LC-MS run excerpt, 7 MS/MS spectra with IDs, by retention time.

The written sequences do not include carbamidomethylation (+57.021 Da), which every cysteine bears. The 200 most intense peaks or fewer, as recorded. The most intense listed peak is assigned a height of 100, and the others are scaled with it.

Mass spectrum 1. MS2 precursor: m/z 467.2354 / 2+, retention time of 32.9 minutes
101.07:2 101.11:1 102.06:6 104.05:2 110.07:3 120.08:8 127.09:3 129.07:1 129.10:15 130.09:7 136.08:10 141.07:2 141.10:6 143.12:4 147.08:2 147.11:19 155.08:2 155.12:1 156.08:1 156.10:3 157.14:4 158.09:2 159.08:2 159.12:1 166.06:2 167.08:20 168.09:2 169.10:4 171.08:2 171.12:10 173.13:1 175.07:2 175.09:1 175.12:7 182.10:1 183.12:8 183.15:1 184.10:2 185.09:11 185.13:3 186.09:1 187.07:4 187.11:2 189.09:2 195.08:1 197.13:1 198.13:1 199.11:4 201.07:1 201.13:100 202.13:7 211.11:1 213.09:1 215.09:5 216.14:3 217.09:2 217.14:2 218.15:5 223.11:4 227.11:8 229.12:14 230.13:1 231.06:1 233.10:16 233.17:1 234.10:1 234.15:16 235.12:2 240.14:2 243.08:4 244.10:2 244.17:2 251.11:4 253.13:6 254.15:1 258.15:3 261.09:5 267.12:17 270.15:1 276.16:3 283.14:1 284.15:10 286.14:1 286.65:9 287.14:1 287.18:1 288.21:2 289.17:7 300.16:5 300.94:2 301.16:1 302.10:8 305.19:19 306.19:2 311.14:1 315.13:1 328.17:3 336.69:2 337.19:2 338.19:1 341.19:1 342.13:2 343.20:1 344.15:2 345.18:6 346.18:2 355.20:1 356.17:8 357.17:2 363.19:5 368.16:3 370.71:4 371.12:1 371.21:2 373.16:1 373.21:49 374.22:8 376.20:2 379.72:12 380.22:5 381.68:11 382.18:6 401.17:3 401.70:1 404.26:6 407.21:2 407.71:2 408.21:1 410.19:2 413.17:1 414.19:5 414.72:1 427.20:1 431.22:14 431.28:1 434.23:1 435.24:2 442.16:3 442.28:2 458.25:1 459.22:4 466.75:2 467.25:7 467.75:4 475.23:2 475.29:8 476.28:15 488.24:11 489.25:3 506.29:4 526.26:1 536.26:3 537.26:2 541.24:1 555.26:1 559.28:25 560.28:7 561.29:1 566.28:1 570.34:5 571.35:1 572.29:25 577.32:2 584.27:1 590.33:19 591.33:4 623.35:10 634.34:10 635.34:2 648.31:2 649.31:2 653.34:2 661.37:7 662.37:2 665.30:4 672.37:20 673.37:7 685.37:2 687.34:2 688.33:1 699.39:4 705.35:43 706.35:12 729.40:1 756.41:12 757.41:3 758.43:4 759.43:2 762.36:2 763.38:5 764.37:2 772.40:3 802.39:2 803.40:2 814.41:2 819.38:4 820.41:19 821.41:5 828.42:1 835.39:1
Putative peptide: DLDDAVSAK
Confidence: high
Modifications: none
Backbone bonds with an ion: 7 of 8
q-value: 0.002
Precursor neutral mass: 932.456 Da
Peak assignments:
immonium K: 101.11
y1-H2O: 129.10
y1-NH3: 130.09
y1: 147.11
a2: 201.13
a2 M+1: 202.13
b2-H2O: 211.11
y2: 218.15
b2: 229.12
b2 M+1: 230.13
int AVS-H2O: 240.14
int AVS: 258.15
int DAV: 286.14
y3-H2O: 287.18
int DDA: 302.10
y3: 305.19
y3 M+1: 306.19
b3: 344.15
int DDAV: 401.17
y4: 404.26
y5: 475.29
y6: 590.33
y6 M+1: 591.33
y7-H2O: 687.34
y7-NH3: 688.33
y7: 705.35
y7 M+1: 706.35

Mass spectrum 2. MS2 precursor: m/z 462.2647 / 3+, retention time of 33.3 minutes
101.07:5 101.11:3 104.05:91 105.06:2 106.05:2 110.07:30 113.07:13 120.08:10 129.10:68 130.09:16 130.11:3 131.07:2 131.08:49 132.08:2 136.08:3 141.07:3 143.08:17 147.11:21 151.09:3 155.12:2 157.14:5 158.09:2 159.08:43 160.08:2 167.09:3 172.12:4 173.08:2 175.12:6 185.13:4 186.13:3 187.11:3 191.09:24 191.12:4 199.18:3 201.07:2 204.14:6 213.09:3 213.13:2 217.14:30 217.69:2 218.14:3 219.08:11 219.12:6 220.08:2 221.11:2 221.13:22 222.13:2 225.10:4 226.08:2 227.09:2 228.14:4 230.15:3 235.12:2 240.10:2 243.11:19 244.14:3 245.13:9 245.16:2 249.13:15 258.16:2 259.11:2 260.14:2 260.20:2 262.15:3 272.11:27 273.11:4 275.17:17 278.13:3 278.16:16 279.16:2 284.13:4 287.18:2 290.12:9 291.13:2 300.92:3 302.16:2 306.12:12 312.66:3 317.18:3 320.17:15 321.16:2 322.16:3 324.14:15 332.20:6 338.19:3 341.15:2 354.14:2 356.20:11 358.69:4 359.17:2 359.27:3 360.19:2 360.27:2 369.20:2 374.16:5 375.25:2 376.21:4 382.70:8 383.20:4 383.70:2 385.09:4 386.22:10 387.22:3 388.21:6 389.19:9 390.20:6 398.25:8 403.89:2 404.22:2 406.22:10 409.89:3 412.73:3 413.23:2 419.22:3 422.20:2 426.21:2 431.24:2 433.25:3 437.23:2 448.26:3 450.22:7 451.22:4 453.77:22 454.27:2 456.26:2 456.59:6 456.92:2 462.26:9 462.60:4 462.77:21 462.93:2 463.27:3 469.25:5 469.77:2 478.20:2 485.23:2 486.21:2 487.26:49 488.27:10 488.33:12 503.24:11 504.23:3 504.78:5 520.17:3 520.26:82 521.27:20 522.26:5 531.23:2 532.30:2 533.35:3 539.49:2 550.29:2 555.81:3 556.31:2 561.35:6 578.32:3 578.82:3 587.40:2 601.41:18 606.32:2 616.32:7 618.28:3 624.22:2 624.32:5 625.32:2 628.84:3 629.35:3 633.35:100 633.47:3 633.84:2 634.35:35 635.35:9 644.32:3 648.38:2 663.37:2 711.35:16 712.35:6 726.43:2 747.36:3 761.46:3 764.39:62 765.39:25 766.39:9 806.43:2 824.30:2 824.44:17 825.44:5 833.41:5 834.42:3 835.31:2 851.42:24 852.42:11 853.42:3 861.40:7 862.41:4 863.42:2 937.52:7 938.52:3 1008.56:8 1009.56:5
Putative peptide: KTFAIISHPDAGK
Confidence: high
Modifications: none
Backbone bonds with an ion: 12 of 12
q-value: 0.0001
Precursor neutral mass: 1383.772 Da
Peak assignments:
a1: 101.11
immonium H: 110.07
immonium F: 120.08
y1-H2O: 129.10
y1-NH3: 130.09
y1-H2O M+1: 130.11
y1: 147.11
y2-H2O: 186.13
y2-NH3: 187.11
y2: 204.14
b2-NH3: 213.13
b2: 230.15
y5²⁺: 244.14
y3: 275.17
y6²⁺: 312.66
y4: 390.20
y8²⁺: 412.73
y8²⁺ M+1: 413.23
b4-NH3: 431.24
b4: 448.26
parent-H2O³⁺: 456.26
parent-NH3³⁺: 456.59
parent-NH3³⁺ M+1: 456.92
parent³⁺: 462.26
parent³⁺ M+1: 462.60
parent³⁺ M+2: 462.93
parent³⁺ M+3: 463.27
y5: 487.26
y10²⁺: 504.78
a5: 533.35
b10²⁺: 555.81
b10²⁺ M+1: 556.31
b5: 561.35
y11²⁺: 578.32
y11²⁺ M+1: 578.82
y6: 624.32
y6 M+1: 625.32
y12²⁺: 628.84
y12²⁺ M+1: 629.35
y7: 711.35
y7 M+1: 712.35
b7: 761.46
y8-H2O: 806.43
y8: 824.44
y9: 937.52
y9 M+1: 938.52
y10: 1008.56
y10 M+1: 1009.56
Probable co-eluting peptide: ASMINQMK [z=2] - b2 159.08, y2 278.16, b3 290.12, y3 406.22, y4 520.26, y5 633.35, y6 764.39, y7 851.42

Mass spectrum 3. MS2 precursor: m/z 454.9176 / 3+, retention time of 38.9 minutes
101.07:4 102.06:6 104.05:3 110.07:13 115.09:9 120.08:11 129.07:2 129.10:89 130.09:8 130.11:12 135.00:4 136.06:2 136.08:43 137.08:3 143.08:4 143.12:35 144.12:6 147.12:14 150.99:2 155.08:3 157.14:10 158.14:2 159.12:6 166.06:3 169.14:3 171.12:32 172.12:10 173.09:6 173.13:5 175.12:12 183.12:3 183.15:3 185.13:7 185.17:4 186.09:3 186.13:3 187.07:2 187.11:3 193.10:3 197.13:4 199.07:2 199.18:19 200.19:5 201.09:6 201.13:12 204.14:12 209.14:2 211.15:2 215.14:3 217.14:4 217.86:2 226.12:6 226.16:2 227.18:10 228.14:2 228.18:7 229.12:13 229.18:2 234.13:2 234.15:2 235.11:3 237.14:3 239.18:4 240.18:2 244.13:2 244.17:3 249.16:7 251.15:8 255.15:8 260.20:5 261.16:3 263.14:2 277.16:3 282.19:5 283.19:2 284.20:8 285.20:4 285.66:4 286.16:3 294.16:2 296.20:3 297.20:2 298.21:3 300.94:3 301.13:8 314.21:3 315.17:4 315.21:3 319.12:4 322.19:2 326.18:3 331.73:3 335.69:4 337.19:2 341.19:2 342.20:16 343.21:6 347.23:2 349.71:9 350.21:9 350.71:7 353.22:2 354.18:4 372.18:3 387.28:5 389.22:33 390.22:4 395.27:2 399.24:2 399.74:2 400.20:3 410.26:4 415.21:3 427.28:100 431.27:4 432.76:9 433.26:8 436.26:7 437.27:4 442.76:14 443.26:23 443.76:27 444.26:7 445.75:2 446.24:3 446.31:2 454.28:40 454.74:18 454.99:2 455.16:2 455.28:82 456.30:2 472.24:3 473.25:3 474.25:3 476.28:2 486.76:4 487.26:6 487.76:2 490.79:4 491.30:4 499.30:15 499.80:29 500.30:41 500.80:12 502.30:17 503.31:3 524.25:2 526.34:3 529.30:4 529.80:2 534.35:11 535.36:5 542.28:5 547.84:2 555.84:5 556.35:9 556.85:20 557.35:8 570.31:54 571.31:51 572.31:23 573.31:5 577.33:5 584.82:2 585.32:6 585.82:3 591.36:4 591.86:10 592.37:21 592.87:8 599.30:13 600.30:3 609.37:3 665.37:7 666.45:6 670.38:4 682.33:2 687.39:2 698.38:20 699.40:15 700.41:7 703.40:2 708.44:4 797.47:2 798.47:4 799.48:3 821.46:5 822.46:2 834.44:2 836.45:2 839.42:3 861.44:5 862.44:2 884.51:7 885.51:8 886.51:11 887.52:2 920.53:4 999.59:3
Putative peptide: AAYHVGVYIGQGK
Confidence: high
Modifications: none
Backbone bonds with an ion: 10 of 12
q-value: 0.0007
Precursor neutral mass: 1361.731 Da
Peak assignments:
immonium Q: 101.07
immonium H: 110.07
a2: 115.09
y1-H2O: 129.10
y1-NH3: 130.09
y1-H2O M+1: 130.11
immonium Y: 136.08
immonium Y M+1: 137.08
b2: 143.08
y1: 147.12
y2-H2O: 186.13
y2-NH3: 187.11
y2: 204.14
y3-NH3: 315.17
y4: 389.22
y4 M+1: 390.22
y5: 502.30
y5 M+1: 503.31
y10²⁺: 529.30
y10²⁺ M+1: 529.80
b5: 542.28
a6: 571.31
a6 M+1: 572.31
b6: 599.30
b6 M+1: 600.30
y6: 665.37
y8: 821.46
y8 M+1: 822.46
b8: 861.44
b8 M+1: 862.44
y9: 920.53

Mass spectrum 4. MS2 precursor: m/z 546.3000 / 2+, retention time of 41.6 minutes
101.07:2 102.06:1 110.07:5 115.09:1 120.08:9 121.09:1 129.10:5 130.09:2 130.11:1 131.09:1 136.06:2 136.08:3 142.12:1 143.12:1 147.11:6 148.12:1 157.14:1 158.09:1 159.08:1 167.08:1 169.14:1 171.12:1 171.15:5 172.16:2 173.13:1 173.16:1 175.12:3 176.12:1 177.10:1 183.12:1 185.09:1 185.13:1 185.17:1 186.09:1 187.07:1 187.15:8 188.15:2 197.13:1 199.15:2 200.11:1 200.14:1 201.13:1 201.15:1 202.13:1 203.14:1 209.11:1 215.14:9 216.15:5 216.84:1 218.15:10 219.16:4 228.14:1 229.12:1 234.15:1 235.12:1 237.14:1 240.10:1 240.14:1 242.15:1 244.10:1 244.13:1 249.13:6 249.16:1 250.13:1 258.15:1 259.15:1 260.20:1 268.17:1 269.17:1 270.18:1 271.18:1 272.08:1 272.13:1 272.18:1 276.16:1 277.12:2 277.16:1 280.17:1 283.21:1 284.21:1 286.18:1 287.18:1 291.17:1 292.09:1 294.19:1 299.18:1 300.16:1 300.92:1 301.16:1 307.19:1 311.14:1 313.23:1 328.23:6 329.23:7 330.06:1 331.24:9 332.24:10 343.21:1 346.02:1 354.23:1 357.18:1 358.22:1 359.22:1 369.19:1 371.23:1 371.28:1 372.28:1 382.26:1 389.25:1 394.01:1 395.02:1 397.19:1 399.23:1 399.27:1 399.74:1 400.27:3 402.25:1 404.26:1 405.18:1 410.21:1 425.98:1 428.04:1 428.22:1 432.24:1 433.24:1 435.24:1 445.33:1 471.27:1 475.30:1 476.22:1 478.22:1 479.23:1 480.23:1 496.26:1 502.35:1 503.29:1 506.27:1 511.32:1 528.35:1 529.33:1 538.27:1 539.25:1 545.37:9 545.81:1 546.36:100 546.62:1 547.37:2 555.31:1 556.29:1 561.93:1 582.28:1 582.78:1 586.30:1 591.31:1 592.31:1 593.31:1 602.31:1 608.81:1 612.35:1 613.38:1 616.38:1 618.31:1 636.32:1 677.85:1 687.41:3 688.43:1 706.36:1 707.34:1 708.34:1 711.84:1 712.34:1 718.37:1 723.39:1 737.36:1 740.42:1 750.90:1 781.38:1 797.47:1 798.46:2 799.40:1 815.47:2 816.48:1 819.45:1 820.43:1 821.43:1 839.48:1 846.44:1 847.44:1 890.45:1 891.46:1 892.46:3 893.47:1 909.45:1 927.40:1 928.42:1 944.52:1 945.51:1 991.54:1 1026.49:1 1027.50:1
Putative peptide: FEQALNELK
Confidence: high
Modifications: none
Backbone bonds with an ion: 8 of 8
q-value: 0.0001
Precursor neutral mass: 1090.585 Da
Peak assignments:
immonium Q: 101.07
immonium E: 102.06
immonium F: 120.08
immonium F M+1: 121.09
y1-H2O: 129.10
y1-NH3: 130.09
y1-H2O M+1: 130.11
y1-NH3 M+1: 131.09
y1: 147.11
y1 M+1: 148.12
a2: 249.13
a2 M+1: 250.13
y2: 260.20
b2: 277.12
y3-H2O: 371.23
y3: 389.25
y7-H2O²⁺: 399.23
y7-H2O²⁺ M+1: 399.74
b3: 405.18
b4: 476.22
y4: 503.29
y5: 616.38
y6: 687.41
y7-H2O: 797.47
y7: 815.47
y7 M+1: 816.48
y8: 944.52
Probable co-eluting peptide: HPSISNYVQHAIGSK [z=3] - y2 234.15, b2 235.12, y3 291.17, y4 404.26, y5 475.30, y6 612.35, b6 636.32, y7 740.42, y8 839.48

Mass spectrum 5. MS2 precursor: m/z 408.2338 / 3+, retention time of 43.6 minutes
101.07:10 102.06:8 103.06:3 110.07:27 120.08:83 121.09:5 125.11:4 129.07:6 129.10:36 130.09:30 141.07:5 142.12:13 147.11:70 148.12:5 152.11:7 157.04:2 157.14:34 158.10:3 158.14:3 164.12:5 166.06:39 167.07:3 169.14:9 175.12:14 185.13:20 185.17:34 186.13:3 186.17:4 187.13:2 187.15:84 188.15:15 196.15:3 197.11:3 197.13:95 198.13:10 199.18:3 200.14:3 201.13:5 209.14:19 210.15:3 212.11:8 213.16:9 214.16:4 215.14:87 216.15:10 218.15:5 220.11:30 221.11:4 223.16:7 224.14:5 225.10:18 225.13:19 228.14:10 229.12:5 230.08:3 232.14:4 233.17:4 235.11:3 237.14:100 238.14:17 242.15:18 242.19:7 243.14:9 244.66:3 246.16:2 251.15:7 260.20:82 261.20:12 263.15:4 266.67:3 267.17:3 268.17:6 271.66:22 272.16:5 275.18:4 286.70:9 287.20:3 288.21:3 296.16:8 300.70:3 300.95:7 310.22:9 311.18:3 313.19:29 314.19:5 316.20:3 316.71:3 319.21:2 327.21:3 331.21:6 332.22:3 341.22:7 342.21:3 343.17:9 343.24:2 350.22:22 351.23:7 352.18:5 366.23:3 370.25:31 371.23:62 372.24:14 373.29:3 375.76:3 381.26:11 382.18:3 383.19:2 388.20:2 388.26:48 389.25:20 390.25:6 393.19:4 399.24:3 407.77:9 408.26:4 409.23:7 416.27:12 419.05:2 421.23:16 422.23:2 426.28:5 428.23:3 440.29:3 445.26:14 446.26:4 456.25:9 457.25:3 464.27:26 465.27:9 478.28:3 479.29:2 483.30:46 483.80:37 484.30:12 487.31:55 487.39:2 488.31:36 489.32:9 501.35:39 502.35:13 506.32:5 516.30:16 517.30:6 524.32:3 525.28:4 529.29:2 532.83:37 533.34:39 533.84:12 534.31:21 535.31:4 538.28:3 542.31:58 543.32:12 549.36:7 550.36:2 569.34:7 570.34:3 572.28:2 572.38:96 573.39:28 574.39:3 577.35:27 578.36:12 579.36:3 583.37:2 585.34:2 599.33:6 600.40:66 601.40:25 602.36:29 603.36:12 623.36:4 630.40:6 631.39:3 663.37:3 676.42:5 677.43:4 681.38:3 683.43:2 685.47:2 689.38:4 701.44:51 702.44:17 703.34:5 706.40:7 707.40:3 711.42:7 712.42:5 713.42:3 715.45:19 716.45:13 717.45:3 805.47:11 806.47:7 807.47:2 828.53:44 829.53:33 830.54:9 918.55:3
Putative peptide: HSPVLFPNVGR
Confidence: fairly high
Modifications: none
Backbone bonds with an ion: 8 of 10
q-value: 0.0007
Precursor neutral mass: 1221.680 Da
Peak assignments:
immonium H: 110.07
immonium F: 120.08
immonium F M+1: 121.09
y1-NH3: 158.10
y1: 175.12
b2: 225.10
y2: 232.14
y5-NH3²⁺: 263.15
y5²⁺: 271.66
y5²⁺ M+1: 272.16
y3: 331.21
b4: 421.23
b4 M+1: 422.23
y4-NH3: 428.23
y4: 445.26
y4 M+1: 446.26
b5-H2O: 516.30
b5-H2O M+1: 517.30
y5-NH3: 525.28
b5: 534.31
b5 M+1: 535.31
y5: 542.31
y5 M+1: 543.32
b6-H2O: 663.37
b6: 681.38
y6: 689.38

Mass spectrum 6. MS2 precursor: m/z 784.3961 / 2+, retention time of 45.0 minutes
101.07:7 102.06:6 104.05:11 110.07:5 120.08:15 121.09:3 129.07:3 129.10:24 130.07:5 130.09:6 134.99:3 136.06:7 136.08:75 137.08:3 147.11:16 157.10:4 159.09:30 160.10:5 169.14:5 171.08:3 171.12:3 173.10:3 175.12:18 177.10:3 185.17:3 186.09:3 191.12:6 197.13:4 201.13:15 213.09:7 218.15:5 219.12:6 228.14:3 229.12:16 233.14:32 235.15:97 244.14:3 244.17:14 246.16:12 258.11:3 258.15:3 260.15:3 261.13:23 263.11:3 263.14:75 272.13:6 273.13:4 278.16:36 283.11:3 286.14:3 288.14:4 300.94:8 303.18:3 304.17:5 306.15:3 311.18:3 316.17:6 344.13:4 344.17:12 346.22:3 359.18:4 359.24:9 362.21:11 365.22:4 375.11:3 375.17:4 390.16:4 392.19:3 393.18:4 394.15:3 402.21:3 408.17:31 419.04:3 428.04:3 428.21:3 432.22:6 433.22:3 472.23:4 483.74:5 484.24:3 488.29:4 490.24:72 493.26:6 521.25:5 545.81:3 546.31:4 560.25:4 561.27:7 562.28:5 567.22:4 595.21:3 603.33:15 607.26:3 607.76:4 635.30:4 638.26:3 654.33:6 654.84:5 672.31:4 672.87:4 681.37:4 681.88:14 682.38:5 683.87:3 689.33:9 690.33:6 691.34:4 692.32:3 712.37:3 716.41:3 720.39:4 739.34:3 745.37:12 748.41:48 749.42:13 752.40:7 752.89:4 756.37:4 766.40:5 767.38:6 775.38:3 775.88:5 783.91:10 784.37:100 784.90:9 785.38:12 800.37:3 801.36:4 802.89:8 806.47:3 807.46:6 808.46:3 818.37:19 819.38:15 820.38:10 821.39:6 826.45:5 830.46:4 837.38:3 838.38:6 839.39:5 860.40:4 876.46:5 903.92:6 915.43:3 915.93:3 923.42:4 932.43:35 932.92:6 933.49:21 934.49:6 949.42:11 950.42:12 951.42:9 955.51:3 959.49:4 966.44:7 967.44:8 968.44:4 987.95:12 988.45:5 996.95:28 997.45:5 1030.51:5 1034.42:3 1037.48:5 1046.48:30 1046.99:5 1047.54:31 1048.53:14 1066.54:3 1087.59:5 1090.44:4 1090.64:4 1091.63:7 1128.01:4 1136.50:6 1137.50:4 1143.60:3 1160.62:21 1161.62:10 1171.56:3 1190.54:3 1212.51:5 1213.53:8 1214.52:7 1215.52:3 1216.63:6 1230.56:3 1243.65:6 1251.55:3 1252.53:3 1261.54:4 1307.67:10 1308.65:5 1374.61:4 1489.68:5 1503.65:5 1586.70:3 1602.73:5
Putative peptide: M[Oxidation]LM[Oxidation]INGQPYEIAR
Confidence: high
Modifications: oxidation on M1 and oxidation on M3
Backbone bonds with an ion: 10 of 12
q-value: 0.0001
Precursor neutral mass: 1566.778 Da
Peak assignments:
immonium Q: 101.07
immonium E: 102.06
immonium M: 104.05
immonium Y: 136.08
immonium Y M+1: 137.08
y1: 175.12
b2-CH4SO: 197.13
a2: 233.14
y2: 246.16
b2: 261.13
b3-CH4SO: 344.17
y3: 359.24
int M[Oxidation]IN: 375.17
b3-H2O: 390.16
b3: 408.17
y4: 488.29
a4: 493.26
b4: 521.25
b5: 635.30
y11²⁺: 654.33
b6: 692.32
y6: 748.41
y6 M+1: 749.42
parent-CH4SO²⁺: 752.40
parent-H2O²⁺: 775.38
parent-NH3²⁺: 775.88
y7: 876.46
y8: 933.49
y9-NH3: 1030.51
y9: 1047.54
y9 M+1: 1048.53
y10-NH3: 1143.60
y10: 1160.62
y10 M+1: 1161.62
y11: 1307.67
Probable co-eluting peptide: IGETHDGGAQMDWMEQEQER [z=3] - b2 171.12, y2 304.17, y3 432.22, y4 561.27, y5 689.33, y6 818.37, b9 838.38, y7 949.42, b10 966.44, b12 1212.51

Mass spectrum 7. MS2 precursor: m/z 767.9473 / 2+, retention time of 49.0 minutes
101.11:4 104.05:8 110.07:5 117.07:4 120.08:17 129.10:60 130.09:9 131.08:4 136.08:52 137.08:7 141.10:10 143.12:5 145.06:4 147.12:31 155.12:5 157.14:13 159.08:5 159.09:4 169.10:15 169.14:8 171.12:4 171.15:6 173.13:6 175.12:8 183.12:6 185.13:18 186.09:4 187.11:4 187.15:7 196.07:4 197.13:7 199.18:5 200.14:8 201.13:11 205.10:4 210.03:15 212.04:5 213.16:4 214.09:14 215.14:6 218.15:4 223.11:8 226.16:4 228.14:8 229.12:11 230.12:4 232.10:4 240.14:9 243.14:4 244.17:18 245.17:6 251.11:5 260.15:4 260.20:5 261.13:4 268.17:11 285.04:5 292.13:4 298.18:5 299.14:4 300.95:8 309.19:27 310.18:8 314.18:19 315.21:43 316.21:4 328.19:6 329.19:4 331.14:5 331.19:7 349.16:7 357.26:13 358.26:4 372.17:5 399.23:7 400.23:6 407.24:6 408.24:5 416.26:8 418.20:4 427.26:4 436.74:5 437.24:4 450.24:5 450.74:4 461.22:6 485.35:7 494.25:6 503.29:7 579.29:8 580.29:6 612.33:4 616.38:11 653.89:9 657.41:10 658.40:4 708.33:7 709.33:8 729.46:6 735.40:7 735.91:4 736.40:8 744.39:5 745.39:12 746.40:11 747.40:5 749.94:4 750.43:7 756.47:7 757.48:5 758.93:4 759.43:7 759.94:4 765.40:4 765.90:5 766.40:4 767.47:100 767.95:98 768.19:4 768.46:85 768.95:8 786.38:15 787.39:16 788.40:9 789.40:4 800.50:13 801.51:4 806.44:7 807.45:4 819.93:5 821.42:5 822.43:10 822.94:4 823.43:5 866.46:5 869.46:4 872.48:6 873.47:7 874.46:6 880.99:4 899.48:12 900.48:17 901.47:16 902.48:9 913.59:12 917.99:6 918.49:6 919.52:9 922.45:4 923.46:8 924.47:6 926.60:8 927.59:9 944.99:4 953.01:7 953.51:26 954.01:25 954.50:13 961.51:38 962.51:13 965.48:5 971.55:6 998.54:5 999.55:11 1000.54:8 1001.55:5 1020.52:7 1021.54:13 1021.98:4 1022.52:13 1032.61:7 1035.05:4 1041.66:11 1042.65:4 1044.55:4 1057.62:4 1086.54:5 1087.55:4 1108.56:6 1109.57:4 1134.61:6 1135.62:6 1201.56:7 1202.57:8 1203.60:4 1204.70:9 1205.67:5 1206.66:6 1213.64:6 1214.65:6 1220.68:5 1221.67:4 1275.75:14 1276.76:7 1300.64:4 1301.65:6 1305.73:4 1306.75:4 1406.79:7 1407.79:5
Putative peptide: KMAYQLAILSTPAK
Confidence: high
Modifications: none
Backbone bonds with an ion: 13 of 13
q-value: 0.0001
Precursor neutral mass: 1533.880 Da
Peak assignments:
a1: 101.11
immonium M: 104.05
y1-H2O: 129.10
y1-NH3: 130.09
immonium Y: 136.08
immonium Y M+1: 137.08
y1: 147.12
y2-H2O: 200.14
y2-NH3: 201.13
y2: 218.15
b2: 260.15
y3-NH3: 298.18
y3: 315.21
y3 M+1: 316.21
b3: 331.19
y4-NH3: 399.23
y4: 416.26
b4: 494.25
y5: 503.29
y6: 616.38
y7: 729.46
b6: 735.40
parent-NH3²⁺: 759.43
parent²⁺: 767.95
y8: 800.50
y8 M+1: 801.51
b7: 806.44
b7 M+1: 807.45
y9: 913.59
b8: 919.52
b9: 1032.61
y10: 1041.66
y10 M+1: 1042.65
y11: 1204.70
b11: 1220.68
y12: 1275.75
y12 M+1: 1276.76
y13: 1406.79
y13 M+1: 1407.79
Probable co-eluting peptide: TIRDENGIVVDYTIEGDYPK [z=3] - b2 215.14, y2 244.17, y3 407.24, y5 579.29, y6 708.33, b7 786.38, b8 899.48, b9 998.54

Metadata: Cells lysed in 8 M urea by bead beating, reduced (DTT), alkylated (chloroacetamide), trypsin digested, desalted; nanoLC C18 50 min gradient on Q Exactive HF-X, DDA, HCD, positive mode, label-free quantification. Sample details: material: bacterial cells; medium: meat simulation medium; time: exponential growth phase. Enzyme used for proteolysis: trypsin. The peptide ions were fragmented by HCD; the mass spectrometer was Q Exactive HF-X.